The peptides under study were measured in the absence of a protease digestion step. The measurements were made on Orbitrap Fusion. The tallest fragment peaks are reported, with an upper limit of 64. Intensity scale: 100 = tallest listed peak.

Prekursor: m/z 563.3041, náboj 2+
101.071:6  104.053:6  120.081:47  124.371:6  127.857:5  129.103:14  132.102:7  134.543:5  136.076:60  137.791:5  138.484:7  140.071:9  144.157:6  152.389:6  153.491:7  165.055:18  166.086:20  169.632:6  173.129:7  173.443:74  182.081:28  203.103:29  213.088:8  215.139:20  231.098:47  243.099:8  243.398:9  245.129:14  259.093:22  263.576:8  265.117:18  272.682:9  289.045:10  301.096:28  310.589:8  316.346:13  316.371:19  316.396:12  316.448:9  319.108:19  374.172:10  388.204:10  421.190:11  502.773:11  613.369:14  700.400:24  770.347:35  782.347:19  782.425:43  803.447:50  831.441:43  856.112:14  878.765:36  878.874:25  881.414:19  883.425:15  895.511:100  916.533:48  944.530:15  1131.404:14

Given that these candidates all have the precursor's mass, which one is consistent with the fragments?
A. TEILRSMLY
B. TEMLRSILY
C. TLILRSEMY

A

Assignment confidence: almost certain
Fragment ions: {"104.053": "imm M", "136.076": "imm Y", "182.081": "y1", "203.103": "a2", "213.088": "b2-H2O", "231.098": "b2", "613.369": "b5", "700.400": "b6", "782.425": "y6", "803.447": "a7", "831.441": "b7", "895.511": "y7", "916.533": "a8", "944.530": "b8"}